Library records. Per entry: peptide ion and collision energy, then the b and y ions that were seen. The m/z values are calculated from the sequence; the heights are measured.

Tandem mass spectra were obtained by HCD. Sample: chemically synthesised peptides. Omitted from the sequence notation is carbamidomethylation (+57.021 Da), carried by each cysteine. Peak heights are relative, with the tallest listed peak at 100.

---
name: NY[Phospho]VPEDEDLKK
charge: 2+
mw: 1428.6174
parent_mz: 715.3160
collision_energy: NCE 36
Mz: [358.08, 973.48, 457.15, 1072.55, 388.29, 487.25, 747.39, 275.21, 632.36, 147.11, 503.32, 876.43]
intensity: [100.0, 59.0, 21.0, 10.0, 8.0, 8.0, 7.0, 6.0, 5.0, 4.0, 4.0, 4.0]
annotation: ["b(2)", "y(8)", "b(3)", "y(9)", "y(3)", "y(8)^2+", "y(6)", "y(2)", "y(5)", "y(1)", "y(4)", "y(7)"]

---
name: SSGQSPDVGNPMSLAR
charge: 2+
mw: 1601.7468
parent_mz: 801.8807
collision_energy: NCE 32
Mz: [1156.58, 845.43, 674.37, 1243.61, 944.50, 578.79, 175.07, 447.18, 360.15, 1059.53, 788.41, 175.12, 246.16, 446.27, 359.24, 622.31, 758.33, 577.31, 232.09, 659.26, 929.40]
intensity: [100.0, 64.0, 54.0, 33.0, 29.0, 21.0, 20.0, 20.0, 16.0, 12.0, 11.0, 10.0, 10.0, 10.0, 6.0, 6.0, 4.0, 3.0, 2.0, 1.0, 1.0]
annotation: ["y(11)", "y(8)", "y(6)", "y(12)", "y(9)", "y(11)^2+", "b(2)", "b(5)", "b(4)", "y(10)", "y(7)", "y(1)", "y(2)", "y(4)", "y(3)", "y(12)^2+", "b(8)", "y(5)", "b(3)", "b(7)", "b(10)"]

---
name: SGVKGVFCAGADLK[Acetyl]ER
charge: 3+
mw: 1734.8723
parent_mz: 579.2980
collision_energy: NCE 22
Mz: [830.44, 702.38, 482.24, 901.47, 474.27, 418.21, 575.27, 587.35, 675.38, 773.42, 415.72, 453.73, 906.45, 835.41, 517.76, 963.47, 451.24, 528.31, 304.16, 387.21, 531.26, 351.69, 1149.54, 294.18, 631.81, 175.12, 1034.51, 746.88, 338.19]
intensity: [100.0, 91.0, 62.0, 48.0, 47.0, 40.0, 39.0, 38.0, 38.0, 36.0, 30.0, 30.0, 30.0, 29.0, 23.0, 23.0, 20.0, 20.0, 17.0, 16.0, 16.0, 14.0, 12.0, 9.0, 9.0, 7.0, 6.0, 4.0, 3.0]
annotation: ["y(7)", "y(5)", "b(10)^2+", "y(8)", "y(3)", "b(8)^2+", "b(12)^2+", "y(4)", "b(7)", "y(6)", "y(7)^2+", "b(9)^2+", "b(9)", "b(8)", "b(11)^2+", "b(10)", "y(8)^2+", "b(6)", "y(2)", "y(6)^2+", "y(9)^2+", "y(5)^2+", "b(12)", "y(4)^2+", "b(13)^2+", "y(1)", "b(11)", "y(13)^2+", "b(7)^2+"]

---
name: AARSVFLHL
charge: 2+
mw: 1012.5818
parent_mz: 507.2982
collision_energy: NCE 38
Mz: [745.44, 632.35, 269.16, 485.28, 299.18, 132.10, 386.21, 441.75, 143.08, 715.41, 382.24, 882.49]
intensity: [100.0, 93.0, 47.0, 19.0, 8.0, 6.0, 4.0, 4.0, 3.0, 3.0, 2.0, 2.0]
annotation: ["b(7)", "b(6)", "y(2)", "b(5)", "b(3)", "y(1)", "b(4)", "b(8)^2+", "b(2)", "y(6)", "y(3)", "b(8)"]

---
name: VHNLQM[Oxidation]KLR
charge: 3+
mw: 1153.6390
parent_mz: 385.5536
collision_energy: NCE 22
Mz: [459.76, 528.29, 237.13, 288.20, 402.74, 416.30, 563.33, 175.12, 464.26, 282.17, 351.18, 592.32, 296.66, 691.39, 346.20]
intensity: [100.0, 60.3, 44.1, 11.8, 10.3, 10.3, 8.8, 5.9, 5.9, 4.4, 4.4, 4.4, 2.9, 2.9, 1.5]
annotation: ["y(7)^2+", "y(8)^2+", "b(2)", "y(2)", "y(6)^2+", "y(3)", "y(4)", "y(1)", "b(4)", "y(4)^2+", "b(3)", "b(5)", "b(5)^2+", "y(5)", "y(5)^2+"]

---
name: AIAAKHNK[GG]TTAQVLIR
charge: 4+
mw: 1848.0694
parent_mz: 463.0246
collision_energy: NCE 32
Mz: [401.29, 500.36, 288.20, 175.12, 628.41, 185.13, 675.37, 699.45, 555.66, 800.50, 256.17, 575.82, 901.55, 201.15, 697.90, 525.30, 572.35, 724.90, 761.94, 797.46, 327.20, 531.98, 593.35, 706.40, 250.68, 1143.68]
intensity: [100.0, 74.0, 42.0, 31.0, 28.0, 26.0, 19.0, 15.0, 14.0, 12.0, 9.0, 8.0, 7.0, 5.0, 5.0, 3.0, 3.0, 3.0, 3.0, 3.0, 2.0, 2.0, 2.0, 2.0, 1.0, 1.0]
annotation: ["y(3)", "y(4)", "y(2)", "y(1)", "y(5)", "b(2)", "b(12)^2+", "y(6)", "y(14)^3+", "y(7)", "b(3)", "b(10)^2+", "y(8)", "y(3)^2+", "y(11)^2+", "b(9)^2+", "y(9)^2+", "b(13)^2+", "y(12)^2+", "y(13)^2+", "b(4)", "y(13)^3+", "y(15)^3+", "b(7)", "y(4)^2+", "y(9)"]

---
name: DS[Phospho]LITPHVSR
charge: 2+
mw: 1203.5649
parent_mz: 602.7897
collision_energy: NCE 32
Mz: [595.33, 696.38, 809.46, 348.69, 262.15, 298.17, 361.22, 498.28, 175.12, 396.12, 283.03, 405.24, 461.78, 509.20, 922.55]
intensity: [100.0, 85.0, 38.0, 9.0, 8.0, 8.0, 6.0, 6.0, 4.0, 3.0, 2.0, 2.0, 1.0, 1.0, 1.0]
annotation: ["y(5)", "y(6)", "y(7)", "y(6)^2+", "y(2)", "y(5)^2+", "y(3)", "y(4)", "y(1)", "b(3)", "b(2)", "y(7)^2+", "y(8)^2+", "b(4)", "y(8)"]

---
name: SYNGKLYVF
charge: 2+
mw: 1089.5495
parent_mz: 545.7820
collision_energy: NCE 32
Mz: [166.09, 826.41, 251.10, 840.46, 925.48, 663.35, 265.15, 726.42, 550.26, 669.40, 365.15, 422.17, 463.24]
intensity: [100.0, 34.3, 20.5, 20.5, 15.1, 13.7, 11.0, 8.2, 6.8, 4.1, 2.7, 2.7, 2.7]
annotation: ["y(1)", "b(7)", "b(2)", "y(7)", "b(8)", "b(6)", "y(2)", "y(6)", "b(5)", "y(5)", "b(3)", "b(4)", "b(8)^2+"]

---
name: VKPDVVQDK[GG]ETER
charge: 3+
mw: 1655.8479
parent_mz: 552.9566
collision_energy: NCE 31
Mz: [715.35, 1019.48, 891.42, 228.17, 534.25, 1118.54, 175.12, 405.21, 776.39, 609.31, 304.16, 388.70, 510.24, 559.78, 666.82, 779.40, 1217.61, 446.21, 638.39, 881.47]
intensity: [100.0, 20.0, 17.0, 14.0, 13.0, 13.0, 9.0, 9.0, 8.0, 4.0, 3.0, 3.0, 3.0, 3.0, 3.0, 3.0, 3.0, 1.0, 1.0, 1.0]
annotation: ["y(11)^2+", "y(7)", "y(6)", "b(2)", "y(4)", "y(8)", "y(1)", "y(3)", "y(5)", "y(9)^2+", "y(2)", "y(5)^2+", "y(7)^2+", "y(8)^2+", "y(10)^2+", "y(12)^2+", "y(9)", "y(6)^2+", "b(6)", "b(8)"]

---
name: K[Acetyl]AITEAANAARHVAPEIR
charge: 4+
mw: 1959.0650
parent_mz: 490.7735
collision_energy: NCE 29
Mz: [617.34, 514.30, 585.32, 803.43, 688.38, 652.86, 560.32, 638.84, 752.90, 257.65, 288.20, 242.15, 459.25, 524.80, 355.23, 656.36, 535.95, 482.93, 426.23, 570.31, 573.65, 435.58, 175.12, 597.33, 411.90, 417.25, 456.28, 1139.62, 727.40, 293.17, 489.29, 558.30, 684.40, 723.89, 821.46]
intensity: [100.0, 97.0, 58.0, 55.0, 52.0, 51.0, 46.0, 46.0, 43.0, 40.0, 40.0, 39.0, 27.0, 26.0, 23.0, 22.0, 20.0, 17.0, 15.0, 13.0, 12.0, 11.0, 10.0, 9.0, 8.0, 7.0, 7.0, 4.0, 3.0, 2.0, 2.0, 2.0, 2.0, 2.0, 2.0]
annotation: ["y(11)^2+", "y(4)", "b(5)", "y(15)^2+", "b(13)^2+", "y(12)^2+", "y(10)^2+", "b(12)^2+", "y(14)^2+", "y(4)^2+", "y(2)", "b(2)", "b(13)^3+", "y(9)^2+", "b(3)", "b(6)", "y(15)^3+", "b(14)^3+", "b(12)^3+", "b(11)^2+", "y(16)^3+", "y(12)^3+", "y(1)", "y(17)^3+", "y(11)^3+", "y(3)", "b(4)", "b(11)", "b(7)", "y(5)^2+", "y(8)^2+", "b(16)^3+", "y(6)", "b(14)^2+", "y(7)"]

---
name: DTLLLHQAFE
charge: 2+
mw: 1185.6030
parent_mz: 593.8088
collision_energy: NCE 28
Mz: [892.49, 295.13, 148.06, 857.45, 217.08, 744.37, 330.17, 1039.56, 631.28, 821.45, 970.54, 443.25, 446.75, 693.39, 494.22, 411.23, 485.77, 556.33, 520.28, 366.17, 429.23]
intensity: [100.0, 87.0, 86.0, 43.0, 42.0, 42.0, 33.0, 32.0, 29.0, 27.0, 27.0, 19.0, 14.0, 13.0, 9.0, 7.0, 7.0, 5.0, 3.0, 2.0, 2.0]
annotation: ["b(8)", "y(2)", "y(1)", "y(7)", "b(2)", "y(6)", "b(3)", "b(9)", "y(5)", "b(7)", "y(8)", "b(4)", "b(8)^2+", "b(6)", "y(4)", "b(7)^2+", "y(8)^2+", "b(5)", "b(9)^2+", "y(3)", "y(7)^2+"]

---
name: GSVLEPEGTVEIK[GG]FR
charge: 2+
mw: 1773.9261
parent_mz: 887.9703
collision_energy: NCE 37
Mz: [1289.68, 1063.59, 806.45, 677.41, 244.13, 1192.63, 905.52, 1418.73, 175.12, 564.33, 1006.57, 322.19, 357.21, 645.35, 1531.81, 145.06, 486.26, 969.49]
intensity: [100.0, 29.0, 17.0, 16.0, 15.0, 12.0, 11.0, 10.0, 8.0, 8.0, 6.0, 4.0, 4.0, 3.0, 2.0, 1.0, 1.0, 1.0]
annotation: ["y(10)", "y(8)", "y(5)", "y(4)", "b(3)", "y(9)", "y(6)", "y(11)", "y(1)", "y(3)", "y(7)", "y(2)", "b(4)", "y(10)^2+", "y(12)", "b(2)", "b(5)", "b(10)"]

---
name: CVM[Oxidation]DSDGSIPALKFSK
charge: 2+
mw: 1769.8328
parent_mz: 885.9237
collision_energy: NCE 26
Mz: [790.48, 756.37, 1047.62, 381.21, 407.14, 509.31, 724.23, 260.11, 522.17, 1249.68, 1162.65, 1364.71, 1511.74, 234.14, 147.11, 622.39, 609.20, 781.25]
intensity: [100.0, 39.0, 38.0, 33.0, 31.0, 24.0, 24.0, 23.0, 23.0, 22.0, 18.0, 17.0, 10.0, 7.0, 6.0, 6.0, 5.0, 5.0]
annotation: ["y(7)", "y(14)^2+", "y(10)", "y(3)", "b(3)", "y(4)", "b(6)", "b(2)", "b(4)", "y(12)", "y(11)", "y(13)", "y(14)", "y(2)", "y(1)", "y(5)", "b(5)", "b(7)"]

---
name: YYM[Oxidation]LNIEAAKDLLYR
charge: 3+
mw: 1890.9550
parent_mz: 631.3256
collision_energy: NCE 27
Mz: [783.42, 709.90, 864.95, 653.36, 327.13, 474.17, 679.38, 475.28, 949.55, 1078.59, 596.34, 807.47, 878.51, 175.12, 564.35, 404.24, 539.80, 451.27, 1191.67]
intensity: [100.0, 36.0, 24.0, 17.0, 10.0, 9.0, 8.0, 5.0, 5.0, 5.0, 4.0, 4.0, 4.0, 3.0, 3.0, 2.0, 2.0, 1.0, 1.0]
annotation: ["y(13)^2+", "y(12)^2+", "y(14)^2+", "y(11)^2+", "b(2)", "b(3)", "y(5)", "y(8)^2+", "y(8)", "y(9)", "y(10)^2+", "y(6)", "y(7)", "y(1)", "y(4)", "y(6)^2+", "y(9)^2+", "y(3)", "y(10)"]